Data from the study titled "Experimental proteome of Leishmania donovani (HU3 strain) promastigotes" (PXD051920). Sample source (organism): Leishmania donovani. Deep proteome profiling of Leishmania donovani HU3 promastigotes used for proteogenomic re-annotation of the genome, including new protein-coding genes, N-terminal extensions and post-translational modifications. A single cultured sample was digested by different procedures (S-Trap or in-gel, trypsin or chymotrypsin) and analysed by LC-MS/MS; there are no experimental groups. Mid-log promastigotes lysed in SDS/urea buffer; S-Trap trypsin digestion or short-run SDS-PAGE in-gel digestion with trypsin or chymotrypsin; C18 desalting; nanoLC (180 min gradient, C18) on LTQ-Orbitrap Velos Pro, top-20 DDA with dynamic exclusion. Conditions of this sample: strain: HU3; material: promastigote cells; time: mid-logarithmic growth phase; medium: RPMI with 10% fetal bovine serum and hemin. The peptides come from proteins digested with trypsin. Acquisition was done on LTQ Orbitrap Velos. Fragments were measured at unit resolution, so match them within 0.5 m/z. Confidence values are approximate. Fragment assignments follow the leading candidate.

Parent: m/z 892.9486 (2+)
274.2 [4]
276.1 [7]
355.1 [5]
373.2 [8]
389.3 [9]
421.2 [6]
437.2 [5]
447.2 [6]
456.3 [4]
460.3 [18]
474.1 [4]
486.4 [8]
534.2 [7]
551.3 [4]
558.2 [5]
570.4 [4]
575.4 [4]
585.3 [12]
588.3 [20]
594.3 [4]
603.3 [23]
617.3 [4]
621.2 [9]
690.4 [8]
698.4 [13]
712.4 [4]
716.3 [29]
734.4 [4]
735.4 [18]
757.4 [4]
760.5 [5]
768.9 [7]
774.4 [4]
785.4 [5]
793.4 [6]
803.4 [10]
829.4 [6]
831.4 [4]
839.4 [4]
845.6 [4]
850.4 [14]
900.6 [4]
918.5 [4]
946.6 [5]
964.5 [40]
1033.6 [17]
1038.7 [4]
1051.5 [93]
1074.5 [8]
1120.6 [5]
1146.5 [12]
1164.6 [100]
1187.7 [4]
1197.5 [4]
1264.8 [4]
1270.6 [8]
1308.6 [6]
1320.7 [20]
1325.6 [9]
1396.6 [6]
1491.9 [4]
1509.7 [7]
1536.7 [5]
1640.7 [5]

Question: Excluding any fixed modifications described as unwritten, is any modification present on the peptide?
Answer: The answer is no.

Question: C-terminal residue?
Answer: The residue is arginine (R).

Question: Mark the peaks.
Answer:
276.1,y2 +TR
389.3,y3 +L
460.3,y4 +A
588.3,y5 +Q
735.4,y6 +F
850.4,y7 +D
964.5,y8 +N
1051.5,y9 +S
1164.6,y10 +L
1320.7,y12 +GV
1536.7,y14 +SE
768.9,y14++
621.2,b6
734.4,b7 +L
1197.5,b11
1325.6,b12 +Q
1396.6,b13 +A
1509.7,b14 +L
570.4,y5-H2O
946.6,y8-H2O
1146.5,y10-H2O
447.2,b4-H2O
603.3,b6-H2O
716.3,b7-H2O
803.4,b8-H2O
918.5,b9-NH3
1308.6,b12-NH3
1491.9,b14-H2O
437.2,a4
793.4,a8

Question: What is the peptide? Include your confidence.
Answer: TFSEGVLSNDFQALTR
P(correct): 99%

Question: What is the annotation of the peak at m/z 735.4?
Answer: The identity of the m/z 735.4 peak is y6: the last 6 residues (FQALTR), charge 1+.

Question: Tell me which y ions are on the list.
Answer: y2, y3, y4, y5, y6, y7, y8, y9, y10, y12 and y14.